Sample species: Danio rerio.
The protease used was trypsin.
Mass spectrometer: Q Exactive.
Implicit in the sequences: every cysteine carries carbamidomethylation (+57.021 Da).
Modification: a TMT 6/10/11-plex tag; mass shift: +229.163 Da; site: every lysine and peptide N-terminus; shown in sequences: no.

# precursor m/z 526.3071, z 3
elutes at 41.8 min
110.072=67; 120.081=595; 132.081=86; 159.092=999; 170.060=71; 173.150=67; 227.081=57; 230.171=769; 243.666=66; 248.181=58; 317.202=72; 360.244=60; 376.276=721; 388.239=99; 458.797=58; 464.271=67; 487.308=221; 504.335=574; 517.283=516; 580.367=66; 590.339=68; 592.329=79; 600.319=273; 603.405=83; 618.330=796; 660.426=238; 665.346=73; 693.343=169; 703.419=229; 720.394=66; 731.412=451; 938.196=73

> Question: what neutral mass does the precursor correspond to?
Neutral mass = 3 × (m/z − 1.00728) = 1575.899 Da.

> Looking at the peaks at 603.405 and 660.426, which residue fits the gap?
Subtraction gives 57.021, which matches the residue mass of glycine (G) (57.021).

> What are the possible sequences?
SAETLWGVQK, very strong

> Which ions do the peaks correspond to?
159.092: Imm-W
230.171: tag ion
317.202: b1
360.244: a2
376.276: y1
388.239: b2
487.308: y2-NH3
504.335: y2
517.283: b3
590.339: a4
600.319: b4-H2O
603.405: y3
618.330: b4
660.426: y4
703.419: a5
731.412: b5

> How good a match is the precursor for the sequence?
Expected m/z 526.3082; deviation -2.0 ppm.

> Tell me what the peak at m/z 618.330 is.
The peak at m/z 618.330 is the ion b4, which here means the first 4 residues (SAET), charge 1+.

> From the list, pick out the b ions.
b1, b2, b3, b4 and b5.

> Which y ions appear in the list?
y1, y2, y3 and y4.